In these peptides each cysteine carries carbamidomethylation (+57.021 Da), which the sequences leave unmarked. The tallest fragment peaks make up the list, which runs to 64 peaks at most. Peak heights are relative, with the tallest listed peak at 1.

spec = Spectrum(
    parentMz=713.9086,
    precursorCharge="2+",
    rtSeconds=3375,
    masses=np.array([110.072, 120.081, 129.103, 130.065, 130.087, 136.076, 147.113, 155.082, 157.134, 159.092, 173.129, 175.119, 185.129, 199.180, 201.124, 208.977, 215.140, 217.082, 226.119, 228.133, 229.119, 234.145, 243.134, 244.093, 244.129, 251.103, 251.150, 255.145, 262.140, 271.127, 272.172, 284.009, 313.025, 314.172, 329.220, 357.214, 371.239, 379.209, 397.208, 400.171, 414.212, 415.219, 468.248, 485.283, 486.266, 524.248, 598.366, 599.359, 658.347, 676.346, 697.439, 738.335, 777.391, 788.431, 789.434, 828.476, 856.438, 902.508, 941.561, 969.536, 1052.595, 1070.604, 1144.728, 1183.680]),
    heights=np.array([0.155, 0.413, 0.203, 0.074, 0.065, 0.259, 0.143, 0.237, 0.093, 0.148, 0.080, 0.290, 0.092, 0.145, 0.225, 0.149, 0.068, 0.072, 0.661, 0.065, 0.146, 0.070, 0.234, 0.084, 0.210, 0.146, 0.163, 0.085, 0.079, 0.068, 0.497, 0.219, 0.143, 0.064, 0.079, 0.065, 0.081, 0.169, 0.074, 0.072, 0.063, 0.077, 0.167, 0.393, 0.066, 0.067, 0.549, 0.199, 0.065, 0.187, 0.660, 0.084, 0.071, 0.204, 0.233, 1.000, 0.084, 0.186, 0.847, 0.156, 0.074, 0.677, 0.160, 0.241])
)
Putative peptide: ATALELMVLNVPR
How sure: confident, 99%
Modifications: none; Chemical formula: C63H111N17O18S; Monoisotopic mass: 1425.8014 Da; Protein: Coagulation factor VII (F7, P08709); Position in protein: 352-364; Neutral mass: 1425.803 Da
Assignments: 175.119 (y1) | 272.172 (y2) | 371.239 (y3) | 485.283 (y4) | 598.366 (y5) | 697.439 (y6) | 828.476 (y7) | 941.561 (y8) | 1070.604 (y9) | 1183.680 (y10) | 244.129 (b3) | 357.214 (b4) | 255.145 (y2-NH3) | 1052.595 (y9-H2O) | 155.082 (b2-H2O) | 226.119 (b3-H2O) | 468.248 (b5-H2O) | 329.220 (a4) | 157.134 (int. AL-CO) | 185.129 (int. AL) | 215.140 (int. LE-CO) | 228.133 (int. LN) | 243.134 (int. LE) | 314.172 (int. ALE) | 415.219 (int. TALE)

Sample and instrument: The biological material was derived from Homo sapiens. Fragmentation technique: HCD.